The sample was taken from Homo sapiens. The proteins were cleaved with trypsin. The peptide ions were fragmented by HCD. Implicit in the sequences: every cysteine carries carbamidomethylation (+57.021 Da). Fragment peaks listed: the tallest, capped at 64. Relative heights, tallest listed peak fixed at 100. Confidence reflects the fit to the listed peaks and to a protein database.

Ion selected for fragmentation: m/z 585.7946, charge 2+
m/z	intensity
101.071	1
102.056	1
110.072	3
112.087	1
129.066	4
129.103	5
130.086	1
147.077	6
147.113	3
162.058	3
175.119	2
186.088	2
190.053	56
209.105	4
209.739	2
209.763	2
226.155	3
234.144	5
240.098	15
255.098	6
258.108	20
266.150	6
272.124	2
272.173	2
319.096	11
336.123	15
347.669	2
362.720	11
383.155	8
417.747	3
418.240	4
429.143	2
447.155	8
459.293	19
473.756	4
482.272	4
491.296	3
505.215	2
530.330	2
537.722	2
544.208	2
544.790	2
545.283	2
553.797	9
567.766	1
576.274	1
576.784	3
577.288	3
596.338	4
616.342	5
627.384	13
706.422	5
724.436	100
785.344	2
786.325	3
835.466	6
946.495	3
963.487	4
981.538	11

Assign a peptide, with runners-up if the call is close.
[+42.0106]-M[+15.9949]EQPPAPKSK [very high]

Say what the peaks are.
101.07 = immonium Q, 102.06 = immonium E, 129.10 = y1-H2O, 130.09 = y1-NH3, 147.11 = y1, 162.06 = a1, 190.05 = b1, 226.16 = internal PK, 234.14 = y2, 240.10 = internal EQ-H2O, 255.10 = b2-CH4SO, 258.11 = internal EQ, 266.15 = internal PPA, 319.10 = b2, 362.72 = y7++, 383.16 = b3-CH4SO, 417.75 = y8-H2O++, 418.24 = y8-NH3++, 429.14 = b3-H2O, 447.16 = b3, 459.29 = y4, 482.27 = y9-H2O++, 491.30 = internal PPAPK, 530.33 = y5, 544.21 = b4, 553.80 = precursor-CH4SO++, 577.29 = precursor-NH3++, 627.38 = y6, 706.42 = y7-H2O, 724.44 = y7, 835.47 = y8-NH3, 981.54 = y9

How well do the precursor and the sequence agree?
Calc. m/z 585.7948, error -0.4 ppm.

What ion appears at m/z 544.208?
m/z 544.208 represents b4, namely the first 4 residues (MEQP), charge 1+.